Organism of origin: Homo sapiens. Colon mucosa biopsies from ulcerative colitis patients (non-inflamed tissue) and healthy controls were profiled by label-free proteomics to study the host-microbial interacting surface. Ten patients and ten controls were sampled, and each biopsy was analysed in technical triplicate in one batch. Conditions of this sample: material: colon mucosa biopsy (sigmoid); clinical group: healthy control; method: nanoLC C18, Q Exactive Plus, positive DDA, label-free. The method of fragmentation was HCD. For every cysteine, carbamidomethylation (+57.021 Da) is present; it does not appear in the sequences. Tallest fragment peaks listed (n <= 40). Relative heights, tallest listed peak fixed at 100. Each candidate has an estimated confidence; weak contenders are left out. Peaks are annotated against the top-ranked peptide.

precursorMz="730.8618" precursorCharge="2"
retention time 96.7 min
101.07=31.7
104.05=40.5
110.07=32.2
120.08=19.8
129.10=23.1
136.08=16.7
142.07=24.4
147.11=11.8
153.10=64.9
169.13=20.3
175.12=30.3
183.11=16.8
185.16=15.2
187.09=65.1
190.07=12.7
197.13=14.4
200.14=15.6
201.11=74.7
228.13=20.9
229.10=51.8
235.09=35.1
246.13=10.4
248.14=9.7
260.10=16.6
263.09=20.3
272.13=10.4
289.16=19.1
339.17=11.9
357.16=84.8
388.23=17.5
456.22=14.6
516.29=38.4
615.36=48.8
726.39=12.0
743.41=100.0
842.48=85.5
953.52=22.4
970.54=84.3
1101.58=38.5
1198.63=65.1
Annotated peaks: 175.12 = y1 +R; 289.16 = y2 +N; 388.23 = y3 +V; 516.29 = y4 +Q; 615.36 = y5 +V; 743.41 = y6 +Q; 842.48 = y7 +V; 970.54 = y8 +Q; 1101.58 = y9 +M; 1198.63 = y10 +P; 263.09 = b2 +MM; 272.13 = y2-NH3; 726.39 = y6-NH3; 953.52 = y8-NH3; 235.09 = a2; 200.14 = int. QV-CO; 201.11 = int. MP-CO; 228.13 = int. QV; 229.10 = int. MP; 357.16 = int. PMQ; 456.22 = int. PMQV; 101.07 = immonium Q; 104.05 = immonium M
Ranked matches:
1. MMPMQVQVQVNR, probability 99%
Mods: none
Formula: C60H105N19O17S3
Calculated mass: 1459.7098 Da
Mass error: -0.5 ppm
Intensity explained: 71%
Backbone bonds with an ion: 10 of 11
Observed mass: 1459.709 Da